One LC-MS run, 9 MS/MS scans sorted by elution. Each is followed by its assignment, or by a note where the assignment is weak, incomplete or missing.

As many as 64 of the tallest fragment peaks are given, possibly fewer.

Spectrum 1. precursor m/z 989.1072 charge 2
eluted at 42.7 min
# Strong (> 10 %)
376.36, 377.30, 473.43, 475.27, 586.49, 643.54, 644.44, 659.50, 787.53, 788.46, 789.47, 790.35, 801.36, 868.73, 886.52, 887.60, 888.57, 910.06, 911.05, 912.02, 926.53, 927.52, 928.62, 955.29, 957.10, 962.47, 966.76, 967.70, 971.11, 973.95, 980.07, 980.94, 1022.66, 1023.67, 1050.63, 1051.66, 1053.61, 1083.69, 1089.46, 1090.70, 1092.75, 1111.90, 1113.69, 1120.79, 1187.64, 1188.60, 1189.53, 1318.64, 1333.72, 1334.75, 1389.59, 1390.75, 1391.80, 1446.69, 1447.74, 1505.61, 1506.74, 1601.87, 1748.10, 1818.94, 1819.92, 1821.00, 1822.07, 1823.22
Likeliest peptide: (+229.16)-SNVK(+229.16)YPWGPLK(+229.16) at M+1 (confidence 99%)
PTMs: a TMT 6/10/11-plex tag on the N-terminus, a TMT 6/10/11-plex tag on K4 and a TMT 6/10/11-plex tag on K11 | Elemental formula: C86[13C]12H153N18[15N]3O21 | Share of listed intensity explained: 27% | From protein: Atrial natriuretic peptide receptor 3 (Npr3, P70180) | Taxon: Mus musculus
Fragment assignments: 376.36 y1+ +K(+229.16); 586.49 y3+ +PL; 643.54 y4+ +G; 926.53 y6+ +PW; 1089.46 y7+ +Y; 887.60 b4+; 1050.63 b5+ +Y; 1333.72 b7+ +PW; 1022.66 a5+; 980.07 precursor-H2O++; 644.44 y4+ iso1; 888.57 b4+ iso1

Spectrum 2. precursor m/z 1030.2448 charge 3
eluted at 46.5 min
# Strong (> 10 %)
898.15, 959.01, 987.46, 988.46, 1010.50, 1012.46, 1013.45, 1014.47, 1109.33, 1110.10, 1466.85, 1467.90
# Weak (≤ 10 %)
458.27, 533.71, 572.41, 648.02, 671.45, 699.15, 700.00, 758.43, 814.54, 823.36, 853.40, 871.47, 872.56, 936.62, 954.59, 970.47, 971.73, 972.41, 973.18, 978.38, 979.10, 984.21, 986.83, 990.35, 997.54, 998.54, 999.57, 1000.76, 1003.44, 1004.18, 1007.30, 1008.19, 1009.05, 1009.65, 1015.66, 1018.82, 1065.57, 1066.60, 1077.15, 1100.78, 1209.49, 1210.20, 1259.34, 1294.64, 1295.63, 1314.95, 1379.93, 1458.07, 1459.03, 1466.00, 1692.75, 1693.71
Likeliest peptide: (+229.16)-TLQVSLPAK(+229.16)PAN(+0.98)DNDEFEK(+229.16)QR (confidence 50%); or (+229.16)-TLQVSLPAK(+229.16)PANDNDEFEK(+229.16)QR at M+1 (confidence 30%); or (+229.16)-TLQVSLPAK(+229.16)PANDN(+0.98)DEFEK(+229.16)QR (confidence 10%)
From protein: Tudor domain-containing protein 3 (Tdrd3, Q91W18) | Taxon: Mus musculus
Fragment assignments, assuming the first: 936.62 y5+; 1065.57 y6+ +E; 1294.64 y8+ +ND; 648.02 y8++; 1692.75 y12+; 1109.33 y15++ +PAK(+229.16); 1259.34 y18++ +VSL; 572.41 b3+ +(+229.16)-TLQ; 671.45 b4+ +V; 758.43 b5+ +S; 871.47 b6+ +L; 699.15 b9++ +PAK(+229.16); 898.15 b13++; 1012.46 b15++ +ND; 1077.15 b16++ +E; 1458.07 b20++; 1379.93 y20++ or b9-NH3+; 1066.60 y6+ iso1; 1693.71 y12+ iso1

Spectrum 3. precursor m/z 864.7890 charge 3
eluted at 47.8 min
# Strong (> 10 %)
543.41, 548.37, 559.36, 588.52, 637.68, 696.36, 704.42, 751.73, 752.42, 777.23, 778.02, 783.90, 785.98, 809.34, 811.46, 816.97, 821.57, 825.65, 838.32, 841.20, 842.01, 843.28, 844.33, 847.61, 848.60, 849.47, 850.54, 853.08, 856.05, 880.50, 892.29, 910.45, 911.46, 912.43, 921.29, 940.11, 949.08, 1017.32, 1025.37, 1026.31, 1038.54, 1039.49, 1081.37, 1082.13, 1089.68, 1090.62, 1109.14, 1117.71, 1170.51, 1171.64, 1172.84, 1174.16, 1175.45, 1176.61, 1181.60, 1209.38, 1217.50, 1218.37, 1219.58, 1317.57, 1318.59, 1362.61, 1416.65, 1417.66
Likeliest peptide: (+229.16)-EAIVN(+0.98)SC(+125.05)VFVHQTLHQANAR (confidence 50%); or (+229.16)-EAIVNSC(+125.05)VFVHQTLHQANAR at M+1 (confidence 35%); or other (confidence 15%)
From protein: Cytoplasmic dynein 1 heavy chain 1 (Dync1h1, Q9JHU4) | Taxon: Mus musculus
Fragment assignments, assuming the first: 559.36 y5+; 696.36 y6+ +H; 809.34 y7+ +L; 910.45 y8+ +T; 1038.54 y9+ +Q; 588.52 y10++ +H; 637.68 y11++ +V; 1025.37 y17++; 1117.71 y19++ +AI; 778.02 b11++; 842.01 b12++ +Q; 892.29 b13++ +T; 949.08 b14++ +L; 1081.37 b16++ +HQ; 1174.16 b18++ +AN; 940.11 b14-H2O++; 1039.49 y9+ iso1

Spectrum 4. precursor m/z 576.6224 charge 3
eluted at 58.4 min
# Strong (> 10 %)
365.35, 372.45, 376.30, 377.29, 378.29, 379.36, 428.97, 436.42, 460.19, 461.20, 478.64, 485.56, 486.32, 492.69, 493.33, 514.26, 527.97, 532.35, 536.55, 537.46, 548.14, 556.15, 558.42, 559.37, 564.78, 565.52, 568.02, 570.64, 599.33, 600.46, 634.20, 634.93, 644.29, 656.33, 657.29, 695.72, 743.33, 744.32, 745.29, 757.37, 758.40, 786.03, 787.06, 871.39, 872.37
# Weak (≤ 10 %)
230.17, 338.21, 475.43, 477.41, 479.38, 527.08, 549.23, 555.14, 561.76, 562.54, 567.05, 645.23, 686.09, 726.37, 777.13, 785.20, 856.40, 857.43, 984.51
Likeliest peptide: (+229.16)-C(+125.05)EGINISGNFYR at M+1 (confidence 99%)
PTMs: a TMT 6/10/11-plex tag on the N-terminus and N-ethylmaleimide on C1 | Elemental formula: C73[13C]4H116N19[15N]O23S | Share of listed intensity explained: 38%
Fragment assignments: 338.21 y2+ +YR; 599.33 y4+ +NF; 656.33 y5+ +G; 743.33 y6+ +S; 372.45 y6++; 856.40 y7+ +I; 428.97 y7++; 644.29 b3+ +(+229.16)-C(+125.05)EG; 757.37 b4+ +I; 871.39 b5+ +N; 984.51 b6+ +I; 492.69 b6++; 536.55 b7++ +S; 564.78 b8++ +G; 777.13 b11++ +NFY; 726.37 y6-NH3+; 645.23 b3+ iso1; 657.29 y5+ iso1; 758.40 b4+ iso1; 872.37 b5+ iso1

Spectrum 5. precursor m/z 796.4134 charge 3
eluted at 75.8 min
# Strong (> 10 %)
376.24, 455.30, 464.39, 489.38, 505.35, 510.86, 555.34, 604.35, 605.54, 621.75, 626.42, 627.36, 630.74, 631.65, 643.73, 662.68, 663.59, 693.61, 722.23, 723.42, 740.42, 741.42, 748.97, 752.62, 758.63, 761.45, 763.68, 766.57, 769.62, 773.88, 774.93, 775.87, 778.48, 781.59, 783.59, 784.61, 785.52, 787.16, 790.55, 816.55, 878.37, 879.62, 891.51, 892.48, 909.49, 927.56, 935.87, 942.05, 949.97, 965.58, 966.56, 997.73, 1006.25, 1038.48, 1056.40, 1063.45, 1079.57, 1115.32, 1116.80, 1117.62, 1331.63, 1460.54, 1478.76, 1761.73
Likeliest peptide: (+229.16)-FGAVWTGDNT(-18.01)AEWDHLK(+229.16) (confidence 45%); or (+229.16)-FGAVWTGDNTAE(-18.01)WDHLK(+229.16) (confidence 30%); or (+229.16)-FGAVWTGDNTAEWD(-18.01)HLK(+229.16) (confidence 10%); or other (confidence 15%)
From protein: Neutral alpha-glucosidase AB (Ganab, Q8BHN3) | Taxon: Mus musculus
Fragment assignments, assuming the first: 376.24 y1+ +K(+229.16); 489.38 y2+ +L; 626.42 y3+ +H; 741.42 y4+ +D; 927.56 y5+ +W; 464.39 y5++; 662.68 y9++; 748.97 y11++ +GD; 892.48 y13++ +WT; 942.05 y14++ +V; 1006.25 y16++ +GA; 505.35 b3+ +(+229.16)-FGA; 604.35 b4+ +V; 891.51 b6+ +WT; 1063.45 b8+ +GD; 630.74 b10++ +NT(-18.01); 1331.63 b11+ +A; 1761.73 b14+ +EWD; 949.97 b15++ +H; 723.42 y4-H2O+; 909.49 y5-H2O+; 1038.48 y6-H2O+; 1478.76 y11-H2O+; 621.75 b10-H2O++; 605.54 b4+ iso1; 627.36 y3+ iso1

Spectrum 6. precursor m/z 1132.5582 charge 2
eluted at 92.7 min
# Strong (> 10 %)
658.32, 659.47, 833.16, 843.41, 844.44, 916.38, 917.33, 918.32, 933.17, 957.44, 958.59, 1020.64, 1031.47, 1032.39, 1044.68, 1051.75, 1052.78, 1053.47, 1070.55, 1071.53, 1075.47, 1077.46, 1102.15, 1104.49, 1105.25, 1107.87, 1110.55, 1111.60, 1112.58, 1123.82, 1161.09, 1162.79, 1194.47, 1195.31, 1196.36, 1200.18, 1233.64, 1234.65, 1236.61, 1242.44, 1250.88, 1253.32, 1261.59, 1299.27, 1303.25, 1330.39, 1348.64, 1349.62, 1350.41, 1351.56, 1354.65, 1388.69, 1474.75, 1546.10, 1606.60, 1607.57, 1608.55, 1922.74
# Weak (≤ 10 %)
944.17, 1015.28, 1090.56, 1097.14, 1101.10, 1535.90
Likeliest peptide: (+229.16)-LSLDGQNIYN(+0.98)AC(+125.05)C(+125.05)TLR (confidence 70%); or other (confidence 30%)
Fragment assignments: 916.38 y6+; 1031.47 y7+ +N(+0.98); 1194.47 y8+ +Y; 1606.60 y12+; 658.32 b4+; 843.41 b6+ +GQ; 957.44 b7+ +N; 1070.55 b8+ +I; 1233.64 b9+ +Y; 1348.64 b10+ +N(+0.98); 1053.47 b8-NH3+; 1123.82 precursor-H2O++; 659.47 b4+ iso1; 917.33 y6+ iso1; 1032.39 y7+ iso1; 1071.53 b8+ iso1; 1195.31 y8+ iso1; 1234.65 b9+ iso1

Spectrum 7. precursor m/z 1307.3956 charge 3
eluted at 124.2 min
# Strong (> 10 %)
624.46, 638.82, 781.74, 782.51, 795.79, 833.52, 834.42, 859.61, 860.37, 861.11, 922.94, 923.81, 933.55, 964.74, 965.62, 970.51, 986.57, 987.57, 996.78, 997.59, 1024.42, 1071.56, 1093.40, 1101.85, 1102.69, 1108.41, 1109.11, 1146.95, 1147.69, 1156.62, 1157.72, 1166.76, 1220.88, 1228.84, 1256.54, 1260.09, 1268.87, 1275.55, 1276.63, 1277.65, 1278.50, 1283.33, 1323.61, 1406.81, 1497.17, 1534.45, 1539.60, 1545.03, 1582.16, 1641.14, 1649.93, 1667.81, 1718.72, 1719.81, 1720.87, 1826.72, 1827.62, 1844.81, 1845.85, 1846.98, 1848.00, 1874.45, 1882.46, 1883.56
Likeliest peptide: (+229.16)-K(+229.16)MDVTIEPSEEPLFPADELYGIVGANLK(+229.16)R at M+1 (confidence 50%); or (+229.16)-K(+229.16)MDVTIEPSEEPLFPADELYGIVGAN(+0.98)LK(+229.16)R (confidence 35%); or other (confidence 15%)
From protein: Methylcrotonoyl-CoA carboxylase beta chain, mitochondrial (Mccc2, Q3ULD5) | Taxon: Mus musculus
Fragment assignments, assuming the first: 986.57 y7+; 1156.62 y9+ +GI; 1844.81 y15+; 922.94 y15++; 1101.85 y18++ +PLF; 833.52 b3+ +(+229.16)-K(+229.16)MD; 1275.55 b7+; 859.61 b11++; 964.74 b13++ +PL; 1545.03 b24++; 987.57 y16-H2O++; 996.78 y16++ or y25+++; 1157.72 y9+ iso1

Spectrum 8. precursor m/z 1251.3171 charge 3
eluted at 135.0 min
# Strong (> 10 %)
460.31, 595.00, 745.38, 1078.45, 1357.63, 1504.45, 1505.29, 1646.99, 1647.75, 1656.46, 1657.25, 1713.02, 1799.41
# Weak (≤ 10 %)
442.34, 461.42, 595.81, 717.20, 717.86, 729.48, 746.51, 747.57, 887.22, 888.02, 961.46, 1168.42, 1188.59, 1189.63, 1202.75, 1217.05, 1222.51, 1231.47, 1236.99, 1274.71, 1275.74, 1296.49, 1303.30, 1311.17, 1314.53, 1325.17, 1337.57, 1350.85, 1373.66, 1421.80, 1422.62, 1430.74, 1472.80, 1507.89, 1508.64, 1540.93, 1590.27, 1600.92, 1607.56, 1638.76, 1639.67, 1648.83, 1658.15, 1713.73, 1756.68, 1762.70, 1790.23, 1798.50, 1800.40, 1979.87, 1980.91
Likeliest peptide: (+229.16)-VLPAQATEYAFAFIQVPQ(+0.98)DEDARTDAVDSVVR (confidence 20%); or (+229.16)-VLPAQATEYAFAFIQ(+0.98)VPQDEDARTDAVDSVVR (confidence 15%); or other (confidence 65%)
Fragment assignments, assuming the first: 460.31 y4+; 745.38 y7+ +AVD; 961.46 y9+ +TD; 1188.59 y11+ +AR; 595.00 y11++; 717.20 y13++ +ED; 887.22 y16++ +PQ(+0.98)D; 1275.74 y23++; 1357.63 y24++ +Y; 1421.80 y25++ +E; 1507.89 y27++ +AT; 1607.56 y29++ +AQ; 442.34 b2+ +(+229.16)-VL; 1202.75 b9+; 1638.76 b13+; 1504.45 b25++; 1646.99 b28++ or y30-H2O++; 461.42 y4+ iso1; 746.51 y7+ iso1; 1189.63 y11+ iso1; 1639.67 b13+ iso1

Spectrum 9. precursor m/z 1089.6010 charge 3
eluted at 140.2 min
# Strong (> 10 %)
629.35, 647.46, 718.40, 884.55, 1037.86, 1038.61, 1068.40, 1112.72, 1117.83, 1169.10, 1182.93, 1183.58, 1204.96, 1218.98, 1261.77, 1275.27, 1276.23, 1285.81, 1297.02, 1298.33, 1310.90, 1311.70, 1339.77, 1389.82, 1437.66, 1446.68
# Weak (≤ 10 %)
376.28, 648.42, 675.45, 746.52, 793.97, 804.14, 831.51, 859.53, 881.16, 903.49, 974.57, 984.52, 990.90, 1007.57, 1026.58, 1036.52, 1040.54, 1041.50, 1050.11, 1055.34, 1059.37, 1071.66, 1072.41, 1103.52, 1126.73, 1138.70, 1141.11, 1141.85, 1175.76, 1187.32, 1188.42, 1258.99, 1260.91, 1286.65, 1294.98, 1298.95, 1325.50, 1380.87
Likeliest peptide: (+229.16)-NDANPETHAFVTS(+27.99)PEIVTALAIAGTLK(+229.16) (confidence 15%); or (+229.16)-NDANPETHAFVT(+27.99)SPEIVTALAIAGTLK(+229.16) (confidence 10%); or (+229.16)-NDANPET(+27.99)HAFVTSPEIVTALAIAGTLK(+229.16) (confidence 10%); or other (confidence 65%)
Fragment assignments, assuming the first: 376.28 y1+ +K(+229.16); 647.46 y4+ +GTL; 718.40 y5+ +A; 831.51 y6+ +I; 990.90 b16++; 1040.54 b17++ +V; 1126.73 b19++ +TA; 1183.58 b20++ +L; 1218.98 b21++ +A; 1275.27 b22++ +I; 1310.90 b23++ +A; 1389.82 b25++ +GT; 1446.68 b26++ +L; 629.35 y4-H2O+; 884.55 y7-H2O+; 1117.83 b19-H2O++; 1380.87 b25-H2O++; 648.42 y4+ iso1

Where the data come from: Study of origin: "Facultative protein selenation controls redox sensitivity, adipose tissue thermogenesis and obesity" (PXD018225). The sample originates from Mus musculus. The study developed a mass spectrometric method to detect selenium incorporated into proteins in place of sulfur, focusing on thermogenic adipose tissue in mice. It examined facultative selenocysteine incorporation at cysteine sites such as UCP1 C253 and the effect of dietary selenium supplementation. The protein sample was treated with trypsin for digestion. The instrument in this experiment was LTQ Orbitrap Velos; ions were fragmented by CID. Fragment tolerance: 0.5 m/z.